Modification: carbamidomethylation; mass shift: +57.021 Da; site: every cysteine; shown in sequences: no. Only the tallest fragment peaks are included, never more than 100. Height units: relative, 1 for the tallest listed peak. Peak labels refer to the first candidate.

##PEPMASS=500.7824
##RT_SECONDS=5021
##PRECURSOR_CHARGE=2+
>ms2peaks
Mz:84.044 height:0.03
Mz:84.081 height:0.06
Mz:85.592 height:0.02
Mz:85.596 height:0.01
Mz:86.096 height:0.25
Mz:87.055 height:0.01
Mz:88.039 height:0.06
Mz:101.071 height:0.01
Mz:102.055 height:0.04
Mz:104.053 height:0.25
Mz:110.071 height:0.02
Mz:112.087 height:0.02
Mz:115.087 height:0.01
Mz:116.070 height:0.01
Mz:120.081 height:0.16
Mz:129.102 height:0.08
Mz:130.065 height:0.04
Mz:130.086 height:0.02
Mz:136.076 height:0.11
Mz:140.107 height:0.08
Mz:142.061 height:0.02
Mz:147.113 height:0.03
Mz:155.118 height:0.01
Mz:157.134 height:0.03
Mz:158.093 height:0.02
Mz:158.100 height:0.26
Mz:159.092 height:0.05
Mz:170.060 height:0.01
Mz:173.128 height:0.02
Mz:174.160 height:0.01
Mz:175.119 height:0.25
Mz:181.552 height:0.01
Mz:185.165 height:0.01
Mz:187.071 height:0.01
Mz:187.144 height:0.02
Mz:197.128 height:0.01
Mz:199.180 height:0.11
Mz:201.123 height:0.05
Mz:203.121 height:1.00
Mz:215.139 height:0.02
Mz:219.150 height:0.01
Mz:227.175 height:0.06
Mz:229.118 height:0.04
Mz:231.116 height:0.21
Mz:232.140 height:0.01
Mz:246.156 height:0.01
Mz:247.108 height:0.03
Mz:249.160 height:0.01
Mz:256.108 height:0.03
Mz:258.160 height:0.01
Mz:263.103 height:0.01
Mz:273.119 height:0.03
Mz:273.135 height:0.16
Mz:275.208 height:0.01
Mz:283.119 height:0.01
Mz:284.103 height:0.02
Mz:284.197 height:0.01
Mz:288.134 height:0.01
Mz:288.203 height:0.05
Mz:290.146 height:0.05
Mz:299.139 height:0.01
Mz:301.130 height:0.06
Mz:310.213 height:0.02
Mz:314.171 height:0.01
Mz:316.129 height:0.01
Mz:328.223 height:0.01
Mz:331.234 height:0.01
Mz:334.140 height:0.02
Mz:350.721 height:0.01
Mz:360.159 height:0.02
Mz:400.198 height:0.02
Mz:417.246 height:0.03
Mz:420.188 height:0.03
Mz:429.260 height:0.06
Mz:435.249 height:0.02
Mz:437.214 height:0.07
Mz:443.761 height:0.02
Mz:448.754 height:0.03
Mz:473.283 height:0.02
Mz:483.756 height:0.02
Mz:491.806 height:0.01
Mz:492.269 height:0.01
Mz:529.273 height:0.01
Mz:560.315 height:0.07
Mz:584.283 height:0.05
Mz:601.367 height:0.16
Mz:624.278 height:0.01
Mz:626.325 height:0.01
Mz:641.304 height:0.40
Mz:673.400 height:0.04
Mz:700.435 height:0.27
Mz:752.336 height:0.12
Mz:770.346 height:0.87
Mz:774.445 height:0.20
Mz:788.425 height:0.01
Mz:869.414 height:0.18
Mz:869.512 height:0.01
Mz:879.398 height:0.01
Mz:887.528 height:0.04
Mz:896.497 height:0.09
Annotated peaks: 84.044: immonium E-H2O, 86.096: immonium L/I, 87.055: a1, 102.055: immonium E, 112.087: immonium R-NH3, 158.093: y1-NH3, 159.092: immonium W, 175.119: y1, 273.135: a2, 283.119: b2-H2O, 284.103: b2-NH3, 288.203: y2, 301.130: b2, 350.721: y5^2+, 400.198: b3, 417.246: y3, 435.249: y6-NH3^2+, 443.761: y6^2+, 492.269: prec-NH3^2+, 601.367: y4, 700.435: y5
Top candidate: NWVK(prop)ELR
Probability: 0.90
Modifications: propionylation on K4
Error: +0.1 ppm
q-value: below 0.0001
Precursor neutral mass: 999.550 Da

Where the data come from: The study covers Escherichia coli and Homo sapiens. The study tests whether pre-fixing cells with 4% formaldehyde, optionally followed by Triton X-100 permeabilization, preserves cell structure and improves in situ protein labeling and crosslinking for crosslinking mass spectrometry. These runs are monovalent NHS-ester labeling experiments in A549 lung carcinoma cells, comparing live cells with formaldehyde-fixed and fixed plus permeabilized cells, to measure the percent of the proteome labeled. Recorded for this sample: strain: A549; material: cells; treatment: 4% formaldehyde fixation; dose: 1 mM labeling reagent; time: 30 min labeling; medium: Ham's F-12K with 10% FBS. The proteins had been digested by trypsin. Acquisition: HCD on Orbitrap Eclipse.